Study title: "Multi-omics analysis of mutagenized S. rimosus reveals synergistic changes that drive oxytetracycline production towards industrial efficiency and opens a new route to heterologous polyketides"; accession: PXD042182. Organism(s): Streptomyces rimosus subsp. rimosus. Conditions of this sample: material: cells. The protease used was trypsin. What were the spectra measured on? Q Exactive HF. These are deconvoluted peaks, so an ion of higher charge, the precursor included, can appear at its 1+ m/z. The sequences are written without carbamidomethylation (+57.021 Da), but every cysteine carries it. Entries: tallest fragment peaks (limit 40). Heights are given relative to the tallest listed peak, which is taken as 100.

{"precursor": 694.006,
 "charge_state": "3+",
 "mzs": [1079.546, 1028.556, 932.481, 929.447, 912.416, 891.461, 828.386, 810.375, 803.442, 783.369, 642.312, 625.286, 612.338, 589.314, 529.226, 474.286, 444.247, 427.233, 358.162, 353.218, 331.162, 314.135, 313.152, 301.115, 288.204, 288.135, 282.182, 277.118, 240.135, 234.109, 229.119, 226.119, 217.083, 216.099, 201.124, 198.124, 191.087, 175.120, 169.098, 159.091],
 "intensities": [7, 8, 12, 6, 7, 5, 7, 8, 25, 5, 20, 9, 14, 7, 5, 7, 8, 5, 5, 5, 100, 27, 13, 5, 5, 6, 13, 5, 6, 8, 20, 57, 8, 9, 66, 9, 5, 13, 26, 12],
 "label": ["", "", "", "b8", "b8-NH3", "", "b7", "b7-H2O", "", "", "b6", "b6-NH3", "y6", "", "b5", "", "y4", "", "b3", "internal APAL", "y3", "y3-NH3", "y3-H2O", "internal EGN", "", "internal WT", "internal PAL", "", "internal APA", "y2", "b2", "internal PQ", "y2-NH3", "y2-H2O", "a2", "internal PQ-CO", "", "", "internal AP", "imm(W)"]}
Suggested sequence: DLEGNLWTFGTYAPALPQS
Conf.: firm, 99%
Molecular formula: C96H138N22O30
Explained intensity: 82%
Bonds covered: 10 of 18
Protein match: Glyoxalase-like domain protein (SRIMR7_31870, A0ABY3Z9H8)
Observed mass: 2078.996 Da